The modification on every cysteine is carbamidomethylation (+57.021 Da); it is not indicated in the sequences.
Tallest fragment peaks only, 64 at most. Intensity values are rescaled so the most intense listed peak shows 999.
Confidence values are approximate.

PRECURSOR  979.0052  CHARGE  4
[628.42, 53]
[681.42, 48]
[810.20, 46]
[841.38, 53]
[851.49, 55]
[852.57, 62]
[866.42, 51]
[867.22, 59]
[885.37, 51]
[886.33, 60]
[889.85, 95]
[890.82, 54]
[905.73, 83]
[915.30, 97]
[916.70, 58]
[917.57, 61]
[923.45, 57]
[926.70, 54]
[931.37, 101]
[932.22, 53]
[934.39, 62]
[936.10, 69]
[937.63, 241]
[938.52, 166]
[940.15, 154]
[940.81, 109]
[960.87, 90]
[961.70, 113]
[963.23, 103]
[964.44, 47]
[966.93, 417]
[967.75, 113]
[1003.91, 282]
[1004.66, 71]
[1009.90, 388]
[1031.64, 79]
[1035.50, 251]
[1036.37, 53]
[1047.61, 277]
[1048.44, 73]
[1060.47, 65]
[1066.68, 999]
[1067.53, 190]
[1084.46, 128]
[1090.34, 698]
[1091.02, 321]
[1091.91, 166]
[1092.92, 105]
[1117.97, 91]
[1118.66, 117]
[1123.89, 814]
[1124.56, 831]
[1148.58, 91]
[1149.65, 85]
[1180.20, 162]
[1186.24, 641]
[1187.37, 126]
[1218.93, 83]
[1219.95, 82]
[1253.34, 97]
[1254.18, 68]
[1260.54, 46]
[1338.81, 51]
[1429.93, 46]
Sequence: GVTTWTAGLESPGHSHLLGSGPVEIGELVDEGKENVIK [99%]
PTMs: none
Elemental formula: C172H274N46O58
Calculated mass: 3911.9905 Da
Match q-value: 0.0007
From protein: 2-dehydropantoate 2-reductase (apbA, A0A0H3KAD7)
Residues: 125-162
Species: Staphylococcus aureus
Measured neutral mass: 3911.992 Da
Annotation: 866.42 (b17++) | 916.70 (y8) | 937.63 (y27+++) | 961.70 (b29+++) | 963.23 (y18++) | 966.93 (y28+++) | 1009.90 (y29+++) | 1031.64 (y9) | 1035.50 (y20++) | 1047.61 (y30+++) | 1066.68 (y31+++) | 1090.34 (y32+++) | 1123.89 (y33+++) | 1148.58 (y22++) | 1186.24 (b24++) | 1218.93 (b36+++) | 1253.34 (y36+++) | 1429.93 (y13)

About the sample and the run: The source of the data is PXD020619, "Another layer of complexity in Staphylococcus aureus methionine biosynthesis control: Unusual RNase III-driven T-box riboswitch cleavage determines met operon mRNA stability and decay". The analysed material came from Staphylococcus aureus subsp. aureus str. Newman. Sample details: strain: Newman; material: cells; medium: chemically defined medium without methionine; treatment: methionine addition after methionine deprivation; dose: 10 mM methionine; time: 60 min after methionine addition; method: Orbitrap Elite, label-free. The peptides result from digestion with trypsin. The experiment used CID for fragmentation. The fragment scans are low resolution (about ±0.5 m/z).